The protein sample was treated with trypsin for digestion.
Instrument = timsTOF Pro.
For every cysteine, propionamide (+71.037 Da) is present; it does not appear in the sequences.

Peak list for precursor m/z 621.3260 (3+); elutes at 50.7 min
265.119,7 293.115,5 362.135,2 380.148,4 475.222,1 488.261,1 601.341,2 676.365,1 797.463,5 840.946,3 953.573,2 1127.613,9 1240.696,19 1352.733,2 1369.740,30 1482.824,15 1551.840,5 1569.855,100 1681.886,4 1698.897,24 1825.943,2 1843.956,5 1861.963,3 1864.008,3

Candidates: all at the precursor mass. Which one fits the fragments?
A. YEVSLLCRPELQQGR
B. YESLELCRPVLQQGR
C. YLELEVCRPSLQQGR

Answer: B (YESLELCRPVLQQGR).

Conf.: 99%
Peak identities: {"y4+": 488.261, "y5+": 601.341, "y7+": 797.463, "y8+": 953.573, "y9+": 1127.613, "y10+": 1240.696, "y11+": 1369.740, "y12+": 1482.824, "y13+": 1569.855, "y14+": 1698.897, "b2+": 293.115, "b3+": 380.148, "y11-H2O++": 676.365, "y13-H2O+": 1551.840, "y14-NH3+": 1681.886, "y14-H2O++": 840.946, "b3-H2O+": 362.135, "b4-H2O+": 475.222, "a2+": 265.119, "precursor+": 1861.963}